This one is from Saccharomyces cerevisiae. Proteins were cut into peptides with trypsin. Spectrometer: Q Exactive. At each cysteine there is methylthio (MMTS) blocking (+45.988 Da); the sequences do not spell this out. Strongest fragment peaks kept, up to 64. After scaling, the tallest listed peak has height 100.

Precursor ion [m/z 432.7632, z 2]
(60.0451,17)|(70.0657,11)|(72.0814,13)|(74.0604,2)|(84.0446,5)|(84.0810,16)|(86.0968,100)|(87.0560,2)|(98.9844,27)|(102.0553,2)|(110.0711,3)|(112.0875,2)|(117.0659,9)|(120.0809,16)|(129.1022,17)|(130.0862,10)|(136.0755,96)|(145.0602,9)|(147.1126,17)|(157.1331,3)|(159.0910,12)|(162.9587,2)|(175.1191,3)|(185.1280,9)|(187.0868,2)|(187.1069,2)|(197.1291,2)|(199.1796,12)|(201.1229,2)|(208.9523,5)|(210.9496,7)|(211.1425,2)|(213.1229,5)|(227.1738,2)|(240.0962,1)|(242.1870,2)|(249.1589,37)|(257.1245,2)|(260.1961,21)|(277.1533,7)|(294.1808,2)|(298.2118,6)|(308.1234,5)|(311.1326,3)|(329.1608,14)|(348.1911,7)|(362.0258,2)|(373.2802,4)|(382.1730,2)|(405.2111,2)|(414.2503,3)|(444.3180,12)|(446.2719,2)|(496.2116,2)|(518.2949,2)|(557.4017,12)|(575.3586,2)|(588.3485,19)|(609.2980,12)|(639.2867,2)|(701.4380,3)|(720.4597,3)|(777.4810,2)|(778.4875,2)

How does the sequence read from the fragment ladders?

The precursor has m/z 432.7632 and charge 2+, which gives a neutral mass of 863.512 Da.

The y ladder begins at 19.018 (water plus a proton) and is read from the C-terminus:
y1 147.1126: +128.0948 = K
y2 260.1961: +113.0835 = L/I
y3 373.2802: +113.0841 = L/I
y4 444.3180: +71.0378 = A
y5 557.4017: +113.0837 = L/I
y6 720.4597: +163.0580 = Y
y7 777.4810: +57.0213 = G
Remaining mass between the last y ion and MH+: 87.04 = S

The b ions, taken from the N-terminus, build up from a proton (1.007):
b2 145.0602: +144.0529 = a gap (could be G + S, in either order)
b3 308.1234: +163.0632 = Y

We match the spectrum to SGYLAILK, calculated mass 863.512 Da. The masses do not tell L from I, so that choice is not read from the ladders.

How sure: confident, 99%
Peak annotations: 60.05 [a1]; 84.08 [K-NH3 immonium]; 86.10 [L/I immonium]; 117.07 [a2]; 129.10 [y1-H2O]; 130.09 [y1-NH3]; 136.08 [Y immonium]; 145.06 [b2]; 147.11 [y1]; 157.13 [int LA-CO]; 185.13 [int LA]; 199.18 [int IL-CO]; 227.17 [int IL]; 242.19 [y2-H2O]; 249.16 [int YL-CO]; 260.20 [y2]; 277.15 [int YL]; 298.21 [int LAI]; 308.12 [b3]; 348.19 [int YLA]; 373.28 [y3]; 405.21 [int GYLA]; 444.32 [y4]; 557.40 [y5]; 720.46 [y6]; 777.48 [y7]